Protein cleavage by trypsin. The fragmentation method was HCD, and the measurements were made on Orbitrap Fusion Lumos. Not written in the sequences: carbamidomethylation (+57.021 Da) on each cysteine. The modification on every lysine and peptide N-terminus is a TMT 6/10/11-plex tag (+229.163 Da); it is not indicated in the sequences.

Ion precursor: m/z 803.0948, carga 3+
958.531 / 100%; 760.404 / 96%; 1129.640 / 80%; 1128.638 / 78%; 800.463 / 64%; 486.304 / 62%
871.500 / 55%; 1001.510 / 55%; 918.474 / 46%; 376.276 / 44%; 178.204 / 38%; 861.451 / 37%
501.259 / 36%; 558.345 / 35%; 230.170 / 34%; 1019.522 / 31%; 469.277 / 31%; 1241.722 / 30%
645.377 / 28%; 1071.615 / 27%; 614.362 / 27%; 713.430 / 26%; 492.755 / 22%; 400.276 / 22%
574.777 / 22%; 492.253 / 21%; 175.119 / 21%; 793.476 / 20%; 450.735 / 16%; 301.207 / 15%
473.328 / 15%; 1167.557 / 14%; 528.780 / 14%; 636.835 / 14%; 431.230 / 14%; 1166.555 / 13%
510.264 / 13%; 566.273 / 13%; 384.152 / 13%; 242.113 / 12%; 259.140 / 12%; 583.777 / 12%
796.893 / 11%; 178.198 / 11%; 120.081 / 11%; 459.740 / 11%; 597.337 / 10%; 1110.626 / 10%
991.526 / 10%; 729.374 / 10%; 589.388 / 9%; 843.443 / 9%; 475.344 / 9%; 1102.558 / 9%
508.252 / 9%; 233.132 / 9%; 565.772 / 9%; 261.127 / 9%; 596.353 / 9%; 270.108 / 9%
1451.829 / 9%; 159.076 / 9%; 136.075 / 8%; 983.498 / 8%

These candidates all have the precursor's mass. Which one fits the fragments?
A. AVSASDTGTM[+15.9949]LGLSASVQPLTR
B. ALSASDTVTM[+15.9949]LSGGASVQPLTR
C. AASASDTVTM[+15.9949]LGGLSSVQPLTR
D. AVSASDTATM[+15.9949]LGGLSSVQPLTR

A.

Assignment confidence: 99%
Peak assignments:
internal-SA: 159.076
y1: 175.119
intact tag: 230.170
internal-M[+15.9949]L-CO: 233.132
y2-NH3: 259.140
internal-M[+15.9949]L: 261.127
b1: 301.207
b2: 400.276
internal-M[+15.9949]LGL: 431.230
y4-NH3: 469.277
y4: 486.304
b4: 558.345
y5-H2O: 596.353
y5-NH3: 597.337
y5: 614.362
b5: 645.377
y6: 713.430
b6: 760.404
y7: 800.463
b7-H2O: 843.443
b7: 861.451
y8: 871.500
b8: 918.474
y9: 958.531
a9: 991.526
b9-H2O: 1001.510
b9: 1019.522
y10: 1071.615
b10-CH4SO: 1102.558
y11-H2O: 1110.626
y11: 1128.638
y11 isotope: 1129.640
b10: 1166.555
b10 isotope: 1167.557
y12: 1241.722